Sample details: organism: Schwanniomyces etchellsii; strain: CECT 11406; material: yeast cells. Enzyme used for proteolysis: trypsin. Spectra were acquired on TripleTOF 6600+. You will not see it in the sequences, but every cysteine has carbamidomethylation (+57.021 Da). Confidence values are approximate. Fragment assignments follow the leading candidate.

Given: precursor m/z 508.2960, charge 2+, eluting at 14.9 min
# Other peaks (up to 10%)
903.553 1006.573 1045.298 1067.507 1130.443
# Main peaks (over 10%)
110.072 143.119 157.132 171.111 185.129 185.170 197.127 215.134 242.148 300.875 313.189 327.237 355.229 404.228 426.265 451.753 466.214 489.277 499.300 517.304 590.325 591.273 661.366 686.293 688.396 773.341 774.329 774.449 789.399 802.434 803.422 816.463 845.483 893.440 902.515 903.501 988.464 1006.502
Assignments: 489.277 is y4, 590.325 is y5, 661.366 is y6, 774.449 is y7, 845.483 is y8, 902.515 is y9, 451.753 is y9(2+), 171.111 is b2, 242.148 is b3, 355.229 is b4, 426.265 is b5, 143.119 is a2, 327.237 is a4, 499.300 is precursor-H2O(2+), 157.132 is int. AL-CO, 185.129 is int. AL, 313.189 is int. GALA
Leading candidate: LGALATINSR 99%
Mods: none
Elemental formula: C43H78N14O14
Share of listed intensity explained: 50%
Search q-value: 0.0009
Residues whose order the peaks leave open: I7-R10